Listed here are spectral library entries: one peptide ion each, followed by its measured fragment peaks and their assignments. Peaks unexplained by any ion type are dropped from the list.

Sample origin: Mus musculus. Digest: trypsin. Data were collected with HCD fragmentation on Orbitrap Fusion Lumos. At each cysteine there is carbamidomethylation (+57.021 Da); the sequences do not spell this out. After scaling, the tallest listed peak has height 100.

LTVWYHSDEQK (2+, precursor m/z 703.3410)
(743.333, 100) [y6]
(906.398, 99) [y7]
(1092.477, 89) [y8]
(296.196, 62) [b3-H2O]
(606.273, 57) [y5]
(215.138, 44) [b2]
(197.128, 43) [b2-H2O]
(159.091, 41) [W immonium]
(546.741, 36) [y8(2+)]
(129.101, 34) [y1-H2O]
(1191.545, 31) [y9]
(187.143, 31) [a2]
(596.275, 28) [y9(2+)]
(147.112, 25) [y1]
(646.801, 21) [y10(2+)]
(286.154, 20) [internal VW]
(275.171, 20) [y2]
(725.322, 17) [y6-H2O]
(538.228, 16) [y8-NH3(2+)]
(372.170, 15) [y6(2+)]
(500.285, 15) [b4]
(258.145, 14) [y2-NH3]
(386.203, 14) [y3-H2O]
(257.160, 12) [y2-H2O]
(130.085, 12) [y1-NH3]
Assignment confidence: 99%

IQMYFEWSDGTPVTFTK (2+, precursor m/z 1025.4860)
(242.150, 100) [b2]
(692.403, 64) [y6]
(1052.537, 41) [y10]
(373.191, 40) [b3]
(496.278, 30) [y4]
(1238.617, 28) [y11]
(850.474, 28) [y8]
(965.502, 21) [y9]
(1514.741, 17) [y13]
(248.161, 17) [y2]
(395.231, 17) [y3]
(1367.664, 17) [y12]
(295.112, 13) [internal MY]
(277.119, 11) [internal FE]
(536.256, 10) [b4]
(423.174, 9) [internal QMY]
(225.124, 9) [b2-NH3]
(571.230, 9) [internal MYFE]
(120.080, 8) [F immonium]
(442.183, 8) [internal MYF]
(1677.782, 7) [y14]
(508.260, 7) [a4]
(311.139, 7) [internal YF]
(1349.630, 6) [y12-H2O]
(267.116, 6) [internal MY-CO]
(812.377, 6) [b6]
(440.183, 6) [internal YFE]
Assignment confidence: 99%

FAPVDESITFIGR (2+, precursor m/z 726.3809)
(1037.527, 100) [y9]
(617.829, 54) [y11(2+) iso1]
(617.326, 41) [y11(2+)]
(120.080, 40) [F immonium]
(793.455, 36) [y7]
(593.339, 32) [y5]
(312.155, 29) [internal PVD]
(1136.599, 28) [y10]
(922.500, 26) [y8]
(1234.658, 21) [y11 iso1]
(1233.647, 20) [y11]
(191.117, 19) [a2]
(706.425, 18) [y6]
(441.197, 16) [internal PVDE]
(175.118, 15) [y1]
(232.141, 12) [y2]
(219.114, 11) [b2]
Assignment confidence: 99%

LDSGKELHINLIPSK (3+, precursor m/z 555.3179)
(331.197, 100) [y3]
(129.102, 45) [y1-H2O]
(201.123, 28) [a2]
(147.112, 25) [y1]
(610.836, 23) [b11(2+)]
(229.118, 20) [b2]
(479.279, 18) [y13(3+)]
(776.428, 17) [y14(2+) iso1]
(880.459, 16) [b8]
(130.085, 16) [y1-NH3]
(1220.669, 15) [b11]
(440.732, 14) [b8(2+)]
(234.144, 14) [y2]
(718.417, 14) [y13(2+)]
(775.929, 11) [y14(2+)]
Assignment confidence: 99%

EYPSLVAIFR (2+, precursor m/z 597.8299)
(902.546, 100) [y8]
(805.492, 78) [y7]
(605.377, 71) [y5]
(265.117, 66) [a2]
(506.308, 64) [y4]
(451.776, 62) [y8(2+)]
(718.461, 48) [y6]
(280.165, 29) [internal PSL-H2O]
(298.175, 27) [internal PSL]
(185.091, 26) [internal PS]
(136.075, 19) [Y immonium]
(185.164, 14) [internal LV-CO]
(167.080, 14) [internal PS-H2O]
(175.118, 13) [y1]
(435.271, 12) [y3]
(157.096, 12) [internal PS-CO]
(213.158, 10) [internal LV]
(293.112, 9) [b2]
(322.186, 9) [y2]
(397.242, 9) [internal PSLV]
(120.080, 8) [F immonium]
Assignment confidence: 99%